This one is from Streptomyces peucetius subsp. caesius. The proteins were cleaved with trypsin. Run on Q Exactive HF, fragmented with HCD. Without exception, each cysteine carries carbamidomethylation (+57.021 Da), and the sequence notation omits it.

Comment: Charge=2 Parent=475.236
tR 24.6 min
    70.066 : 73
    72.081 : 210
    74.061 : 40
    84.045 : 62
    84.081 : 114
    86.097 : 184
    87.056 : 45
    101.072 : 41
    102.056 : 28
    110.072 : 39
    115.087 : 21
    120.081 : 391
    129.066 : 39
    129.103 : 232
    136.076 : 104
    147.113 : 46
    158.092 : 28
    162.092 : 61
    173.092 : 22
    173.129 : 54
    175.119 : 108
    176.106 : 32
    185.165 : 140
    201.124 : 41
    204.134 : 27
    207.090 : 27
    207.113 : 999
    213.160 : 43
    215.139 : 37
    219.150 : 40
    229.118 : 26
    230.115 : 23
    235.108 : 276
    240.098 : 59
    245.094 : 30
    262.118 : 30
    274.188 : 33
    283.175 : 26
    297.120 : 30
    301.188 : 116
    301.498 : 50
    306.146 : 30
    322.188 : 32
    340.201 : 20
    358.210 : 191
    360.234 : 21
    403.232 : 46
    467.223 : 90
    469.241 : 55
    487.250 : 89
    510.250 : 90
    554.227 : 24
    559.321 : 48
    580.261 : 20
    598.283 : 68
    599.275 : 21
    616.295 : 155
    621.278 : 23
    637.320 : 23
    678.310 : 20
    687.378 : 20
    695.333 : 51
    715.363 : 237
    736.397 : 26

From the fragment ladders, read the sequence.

With m/z 475.236 and charge 2+, the precursor has a neutral mass of 948.457 Da.

y series, C-terminal residue first, counted from water plus a proton (19.018):
y1 147.113: +128.095 = K
y2 204.134: +57.021 = G
y3 301.188: +97.054 = P
y4 358.210: +57.022 = G
y5 487.250: +129.040 = E
y6 616.295: +129.045 = E
y7 715.363: +99.068 = V
How far from the last y ion to MH+? 234.10 = a gap that may be A + Y, or F + S, or H + P (this step gives no order)

From these steps alone: (234.10 Da)VEEGPGK.

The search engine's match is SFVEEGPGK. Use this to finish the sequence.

SF weighs 234.100, for the gap of 234.10.
Calculated mass 948.455 Da; observed 948.457 Da.

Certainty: 99%
Ions assigned:
y_1 147.113
y_2 204.134
y_3 301.188
y_4 358.210
y_5 487.250
y_6 616.295
y_7 715.363
b_2 235.108
y_1-H2O 129.103
y_3-H2O 283.175
y_4-H2O 340.201
y_5-H2O 469.241
y_6-H2O 598.283
y_6-NH3 599.275
a_2 207.113
internal VE-CO 201.124
internal VE 229.118
imm P 70.066
imm V 72.081
imm E-H2O 84.045
imm K-NH3 84.081
imm E 102.056
imm F 120.081